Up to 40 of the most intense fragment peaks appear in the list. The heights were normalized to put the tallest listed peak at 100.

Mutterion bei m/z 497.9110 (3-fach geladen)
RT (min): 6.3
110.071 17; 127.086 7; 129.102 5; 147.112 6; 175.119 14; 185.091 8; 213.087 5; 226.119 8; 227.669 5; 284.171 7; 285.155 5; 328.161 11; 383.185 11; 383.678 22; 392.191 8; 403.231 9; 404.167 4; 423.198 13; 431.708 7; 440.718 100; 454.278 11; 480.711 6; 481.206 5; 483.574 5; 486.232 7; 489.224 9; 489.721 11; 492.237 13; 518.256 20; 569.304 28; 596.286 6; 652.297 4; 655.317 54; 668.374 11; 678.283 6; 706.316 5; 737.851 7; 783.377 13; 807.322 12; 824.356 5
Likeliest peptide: K(+43.01)EHQEEVDGLHK
Certainty: 0.85
Alternative assignments: (+43.01)-KEHQEEVDGLHK 0.05
The doubt is over which residue is modified.
Modifications: carbamylation on K1 | Theoretical neutral mass: 1490.7114 Da | Backbone bonds with an ion: 6 of 11 | Source protein: Keratin, type I cytoskeletal 20 (KRT20, P35900) | Species: Homo sapiens | Observed mass: 1490.711 Da | Residues whose order the peaks leave open: K1-E2, H3-E6, G9-L10
Ion assignments (best match):
y(1) +K 147.112
y(2) +H 284.171
y(4) +GL 454.278
y(5) +D 569.304
y(5)++ 285.155
y(6) +V 668.374
y(10)++ 596.286
b(6) 824.356
y(1)-H2O 129.102
y(11)-NH3++ 652.297
b(5)-NH3 678.283
b(6)-NH3 807.322
b(6)-NH3++ 404.167
precursor-NH3+++ 492.237
int. DGLH 423.198
immonium H 110.071

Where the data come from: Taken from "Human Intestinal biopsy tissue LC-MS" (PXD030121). The analysed material came from Homo sapiens. Proteomic analysis of colon biopsy tissue from ulcerative colitis patients, comparing responders and non-responders to infliximab, and severe versus mild disease without infliximab history. The aim is to identify candidate drug targets and predictors of non-response to infliximab. Recorded for this sample: material: colon biopsy tissue; clinical group: severe ulcerative colitis; treatment: none (no infliximab history). Digestion of the proteins employed trypsin. The measurements used Orbitrap Exploris 480 as the mass spectrometer and HCD for fragmentation.